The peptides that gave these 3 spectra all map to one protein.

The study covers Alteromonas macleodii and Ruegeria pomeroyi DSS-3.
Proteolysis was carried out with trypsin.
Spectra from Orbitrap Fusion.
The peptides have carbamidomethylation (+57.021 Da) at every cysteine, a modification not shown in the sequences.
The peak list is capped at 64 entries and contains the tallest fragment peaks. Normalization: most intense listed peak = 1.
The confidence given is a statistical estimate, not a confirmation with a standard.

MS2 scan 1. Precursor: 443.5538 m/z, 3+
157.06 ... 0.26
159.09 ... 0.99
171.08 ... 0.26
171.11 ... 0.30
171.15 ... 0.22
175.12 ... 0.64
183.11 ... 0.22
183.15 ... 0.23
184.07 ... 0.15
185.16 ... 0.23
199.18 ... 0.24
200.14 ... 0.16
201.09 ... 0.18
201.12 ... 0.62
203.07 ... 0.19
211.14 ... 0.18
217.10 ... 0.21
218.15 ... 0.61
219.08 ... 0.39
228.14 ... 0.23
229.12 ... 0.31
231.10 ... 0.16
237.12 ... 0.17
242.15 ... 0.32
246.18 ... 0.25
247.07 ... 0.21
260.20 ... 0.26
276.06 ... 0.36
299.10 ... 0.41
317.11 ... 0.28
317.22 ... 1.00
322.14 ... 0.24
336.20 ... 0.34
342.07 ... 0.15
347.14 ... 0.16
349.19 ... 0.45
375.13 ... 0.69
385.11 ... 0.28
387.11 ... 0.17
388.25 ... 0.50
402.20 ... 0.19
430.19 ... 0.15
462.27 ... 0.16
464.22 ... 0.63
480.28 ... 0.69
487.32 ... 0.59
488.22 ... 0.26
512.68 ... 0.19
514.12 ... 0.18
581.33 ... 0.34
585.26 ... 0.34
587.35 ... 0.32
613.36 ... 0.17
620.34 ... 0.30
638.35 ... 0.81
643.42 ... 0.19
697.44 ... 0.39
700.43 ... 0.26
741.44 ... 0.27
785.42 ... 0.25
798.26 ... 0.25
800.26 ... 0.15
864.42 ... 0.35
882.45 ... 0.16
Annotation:
| m/z | ion |
|---|---|
| 260.20 | y2 +LK |
| 317.22 | y3 +G |
| 480.28 | y4 +Y |
| 581.33 | y5 +T |
| 638.35 | y6 +G |
| 785.42 | y7 +F |
| 317.11 | b4 |
| 430.19 | b5 +L |
| 462.27 | y4-H2O |
| 620.34 | y6-H2O |
| 184.07 | b3-H2O |
| 299.10 | b4-H2O |
| 402.20 | a5 |
| 322.14 | internal GTY |
Potential peptides:
#1 GGSDLNFGTYGLK - 99%
Apparently also in the isolation window: CDVIAEGVVAAVK/3 at m/z 444.24, with y2 246.18, b2 276.06, b3 375.13, y4 388.25, y5 487.32, b4 488.22, y7 643.42

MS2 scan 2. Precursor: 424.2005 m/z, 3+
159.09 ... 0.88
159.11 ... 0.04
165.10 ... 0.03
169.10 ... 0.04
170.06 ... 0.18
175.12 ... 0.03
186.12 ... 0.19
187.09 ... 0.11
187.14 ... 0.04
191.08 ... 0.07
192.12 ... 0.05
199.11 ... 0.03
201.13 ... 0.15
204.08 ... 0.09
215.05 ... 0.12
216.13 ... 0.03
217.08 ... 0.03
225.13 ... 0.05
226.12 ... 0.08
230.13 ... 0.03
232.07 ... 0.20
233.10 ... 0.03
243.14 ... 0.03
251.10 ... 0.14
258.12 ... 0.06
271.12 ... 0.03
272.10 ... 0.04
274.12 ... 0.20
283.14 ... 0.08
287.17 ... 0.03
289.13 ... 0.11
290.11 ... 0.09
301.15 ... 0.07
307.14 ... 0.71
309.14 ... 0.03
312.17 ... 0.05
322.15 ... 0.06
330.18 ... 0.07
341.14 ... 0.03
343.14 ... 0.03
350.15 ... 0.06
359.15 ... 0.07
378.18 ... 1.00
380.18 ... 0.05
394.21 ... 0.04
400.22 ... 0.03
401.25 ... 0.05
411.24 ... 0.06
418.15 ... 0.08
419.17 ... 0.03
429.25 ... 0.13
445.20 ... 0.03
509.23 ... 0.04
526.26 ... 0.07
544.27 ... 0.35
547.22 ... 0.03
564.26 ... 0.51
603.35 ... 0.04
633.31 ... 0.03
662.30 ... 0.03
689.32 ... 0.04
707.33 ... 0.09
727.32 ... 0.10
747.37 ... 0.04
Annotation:
| m/z | ion |
|---|---|
| 307.14 | y2 +CK |
| 378.18 | y3 +A |
| 564.26 | y4 +W |
| 727.32 | y5 +Y |
| 186.12 | b2 +GK |
| 243.14 | b3 +G |
| 330.18 | b4 +S |
| 429.25 | b5 +V |
| 544.27 | b6 +D |
| 707.33 | b7 +Y |
| 289.13 | y2-H2O |
| 290.11 | y2-NH3 |
| 274.12 | y4-NH3++ |
| 169.10 | b2-NH3 |
| 225.13 | b3-H2O |
| 226.12 | b3-NH3 |
| 312.17 | b4-H2O |
| 411.24 | b5-H2O |
| 526.26 | b6-H2O |
| 689.32 | b7-H2O |
| 401.25 | a5 |
| 204.08 | internal AC-CO |
| 230.13 | internal WA-CO |
| 232.07 | internal AC |
| 258.12 | internal WA |
| 322.15 | internal YW-CO |
| 350.15 | internal YW |
| 359.15 | internal GSVD |
| 418.15 | internal WAC |
| 159.09 | Imm-W |
Potential peptides:
#1 GKGSVDYWACK - 99%

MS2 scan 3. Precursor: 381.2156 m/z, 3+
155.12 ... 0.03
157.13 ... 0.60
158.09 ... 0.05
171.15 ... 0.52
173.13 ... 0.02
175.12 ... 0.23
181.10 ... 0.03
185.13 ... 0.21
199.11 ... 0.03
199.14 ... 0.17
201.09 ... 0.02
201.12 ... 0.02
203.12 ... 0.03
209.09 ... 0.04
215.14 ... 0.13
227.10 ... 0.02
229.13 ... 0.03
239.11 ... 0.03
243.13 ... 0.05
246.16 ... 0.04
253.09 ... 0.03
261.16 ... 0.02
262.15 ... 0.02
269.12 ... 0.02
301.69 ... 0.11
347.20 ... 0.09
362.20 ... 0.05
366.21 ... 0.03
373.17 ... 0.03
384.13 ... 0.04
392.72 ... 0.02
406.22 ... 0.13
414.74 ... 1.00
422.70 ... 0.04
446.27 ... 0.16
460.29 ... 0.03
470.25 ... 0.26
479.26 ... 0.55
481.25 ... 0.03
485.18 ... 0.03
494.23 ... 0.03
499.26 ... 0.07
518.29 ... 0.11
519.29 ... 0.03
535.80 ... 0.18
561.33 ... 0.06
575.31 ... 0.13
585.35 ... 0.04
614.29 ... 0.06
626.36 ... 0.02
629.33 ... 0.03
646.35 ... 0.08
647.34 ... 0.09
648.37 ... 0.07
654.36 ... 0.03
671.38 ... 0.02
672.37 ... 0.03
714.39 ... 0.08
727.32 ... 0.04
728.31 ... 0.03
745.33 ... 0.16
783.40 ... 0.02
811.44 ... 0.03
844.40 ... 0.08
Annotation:
| m/z | ion |
|---|---|
| 175.12 | y1 +R |
| 246.16 | y2 +A |
| 347.20 | y3 +T |
| 446.27 | y4 +V |
| 301.69 | y5++ +R |
| 366.21 | y6++ +E |
| 414.74 | y7++ +P |
| 479.26 | y8++ +E |
| 535.80 | y9++ +L |
| 185.13 | b2 +AL |
| 158.09 | y1-NH3 |
| 229.13 | y2-NH3 |
| 585.35 | y5-NH3 |
| 714.39 | y6-NH3 |
| 811.44 | y7-NH3 |
| 406.22 | y7-NH3++ |
| 470.25 | y8-H2O++ |
| 157.13 | a2 |
| 173.13 | internal VT-CO |
| 199.11 | internal EP-CO |
| 201.12 | internal VT |
| 209.09 | internal EP-H2O |
| 215.14 | internal LE-CO |
| 227.10 | internal EP |
| 243.13 | internal LE |
| 654.36 | internal PERVTA |
Potential peptides:
#1 ALEPERVTAR - 99%
Apparently also in the isolation window: VVVVMDHTNK/3 at m/z 381.21, with b2 199.14, y2 261.16, y3 362.20, y4 499.26, y5 614.29, y6 745.33, y7 844.40

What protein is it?
Large ribosomal subunit protein uL16 (rplP, Q5LW55, Ruegeria pomeroyi).

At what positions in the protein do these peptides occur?
GGSDLNFGTYGLK (23-35), ALEPERVTAR (36-45), GKGSVDYWACK (86-96).

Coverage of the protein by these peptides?
34/137 residues (25%).